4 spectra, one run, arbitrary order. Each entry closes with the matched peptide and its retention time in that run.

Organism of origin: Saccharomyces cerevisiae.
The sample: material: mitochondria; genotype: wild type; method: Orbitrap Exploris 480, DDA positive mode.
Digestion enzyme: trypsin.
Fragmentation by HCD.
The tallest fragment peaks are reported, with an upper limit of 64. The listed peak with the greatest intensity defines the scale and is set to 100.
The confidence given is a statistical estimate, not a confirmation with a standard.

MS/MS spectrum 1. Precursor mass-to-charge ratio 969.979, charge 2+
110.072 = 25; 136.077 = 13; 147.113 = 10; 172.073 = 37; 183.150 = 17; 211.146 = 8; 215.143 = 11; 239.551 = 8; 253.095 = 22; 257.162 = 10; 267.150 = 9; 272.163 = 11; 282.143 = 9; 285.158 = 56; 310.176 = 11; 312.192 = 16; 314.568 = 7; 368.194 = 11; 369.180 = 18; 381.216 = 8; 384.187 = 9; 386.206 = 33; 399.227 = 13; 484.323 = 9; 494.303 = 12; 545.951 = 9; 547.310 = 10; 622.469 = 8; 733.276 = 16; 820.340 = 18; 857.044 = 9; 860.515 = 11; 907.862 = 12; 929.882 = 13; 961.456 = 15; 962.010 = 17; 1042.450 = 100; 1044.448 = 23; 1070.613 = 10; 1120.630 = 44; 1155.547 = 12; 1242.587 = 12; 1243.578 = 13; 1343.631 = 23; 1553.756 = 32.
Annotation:
mz,ion
147.113,y1 +K
310.176,y2 +Y
1042.450,y8
1155.547,y9 +L
1242.587,y10 +S
1343.631,y11 +T
1553.756,y13 +PI
172.073,b2 +NG
285.158,b3 +L
386.206,b4 +T
267.150,b3-H2O
368.194,b4-H2O
369.180,b4-NH3
257.162,a3
961.456,precursor-NH3(2+)
183.150,internal-PI-CO
211.146,internal-PI
272.163,internal-GLT
312.192,internal-LTP
399.227,internal-PITS
136.077,imm Y
Likeliest peptide: NGLTPITSLPNYNEDYK, very high
Retention time: 53.8 min

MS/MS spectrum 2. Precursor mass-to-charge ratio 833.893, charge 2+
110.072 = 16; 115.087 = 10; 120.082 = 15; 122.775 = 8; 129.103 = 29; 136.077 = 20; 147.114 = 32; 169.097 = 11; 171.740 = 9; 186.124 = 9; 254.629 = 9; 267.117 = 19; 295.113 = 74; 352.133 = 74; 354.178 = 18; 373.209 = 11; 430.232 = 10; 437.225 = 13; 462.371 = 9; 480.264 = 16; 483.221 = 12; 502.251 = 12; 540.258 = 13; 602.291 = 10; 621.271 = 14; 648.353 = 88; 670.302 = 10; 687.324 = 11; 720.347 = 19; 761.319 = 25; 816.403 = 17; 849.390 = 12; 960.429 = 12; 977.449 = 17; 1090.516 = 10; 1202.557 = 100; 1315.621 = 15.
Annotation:
mz,ion
147.114,y1 +K
621.271,y5
720.347,y6 +V
849.390,y7 +E
977.449,y8 +Q
1202.557,y10 +PQ
1315.621,y11 +L
295.113,b2 +M[+15.9949]F
352.133,b3 +G
129.103,y1-H2O
960.429,y8-NH3
267.117,a2
354.178,internal-PQQ
483.221,internal-PQQE
120.082,imm F
Likeliest peptide: M[+15.9949]FGLPQQEVSEEEK, very high
Retention time: 39.3 min

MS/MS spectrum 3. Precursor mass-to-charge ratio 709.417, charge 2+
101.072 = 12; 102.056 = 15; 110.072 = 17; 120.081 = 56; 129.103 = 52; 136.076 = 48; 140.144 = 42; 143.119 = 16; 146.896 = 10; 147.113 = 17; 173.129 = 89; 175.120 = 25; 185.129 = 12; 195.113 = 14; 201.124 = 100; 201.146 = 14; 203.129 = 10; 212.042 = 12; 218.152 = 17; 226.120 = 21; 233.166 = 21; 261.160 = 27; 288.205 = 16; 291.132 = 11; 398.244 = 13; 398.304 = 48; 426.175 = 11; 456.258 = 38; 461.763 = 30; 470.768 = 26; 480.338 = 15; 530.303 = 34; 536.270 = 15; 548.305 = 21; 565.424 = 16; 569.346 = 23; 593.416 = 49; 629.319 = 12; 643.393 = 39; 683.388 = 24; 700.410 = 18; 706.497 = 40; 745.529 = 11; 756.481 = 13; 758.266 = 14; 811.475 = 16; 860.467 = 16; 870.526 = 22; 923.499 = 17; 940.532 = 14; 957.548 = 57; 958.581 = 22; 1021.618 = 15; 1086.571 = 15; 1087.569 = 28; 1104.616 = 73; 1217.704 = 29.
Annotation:
mz,ion
175.120,y1 +R
288.205,y2 +L
530.303,y4 +NQ
643.393,y5 +I
756.481,y6 +L
870.526,y7 +N
957.548,y8 +S
1104.616,y9 +F
1217.704,y10 +I
201.124,b2 +TV
548.305,b5 +IFS
940.532,y8-NH3
470.768,y8-NH3(2+)
1087.569,y9-NH3
173.129,a2
700.410,precursor-H2O(2+)
233.166,internal-IF-CO
261.160,internal-IF
101.072,imm Q
120.081,imm F
Likeliest peptide: TVIFSNLINQLR, very high
Retention time: 78.5 min

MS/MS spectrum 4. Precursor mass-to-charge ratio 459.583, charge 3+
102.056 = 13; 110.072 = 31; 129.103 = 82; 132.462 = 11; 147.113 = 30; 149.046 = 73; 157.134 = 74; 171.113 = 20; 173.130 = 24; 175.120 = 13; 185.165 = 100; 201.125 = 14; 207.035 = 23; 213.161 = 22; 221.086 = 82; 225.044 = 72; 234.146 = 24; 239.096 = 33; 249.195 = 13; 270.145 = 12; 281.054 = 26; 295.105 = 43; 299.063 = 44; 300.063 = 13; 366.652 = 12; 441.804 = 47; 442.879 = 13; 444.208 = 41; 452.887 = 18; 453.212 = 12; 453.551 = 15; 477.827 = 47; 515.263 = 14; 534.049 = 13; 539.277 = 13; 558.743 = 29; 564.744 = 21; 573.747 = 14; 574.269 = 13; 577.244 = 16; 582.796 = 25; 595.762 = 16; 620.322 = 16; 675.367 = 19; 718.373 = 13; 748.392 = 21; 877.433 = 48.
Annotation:
mz,ion
147.113,y1 +K
234.146,y2 +S
620.322,y5 +KEE
748.392,y6 +Q
877.433,y7 +E
539.277,y9(2+) +SI
582.796,y10(2+) +S
213.161,b2 +IV
129.103,y1-H2O
574.269,y10-NH3(2+)
185.165,a2
102.056,imm E
Likeliest peptide: IVSSIEQKEESK, very high
Retention time: 7.9 min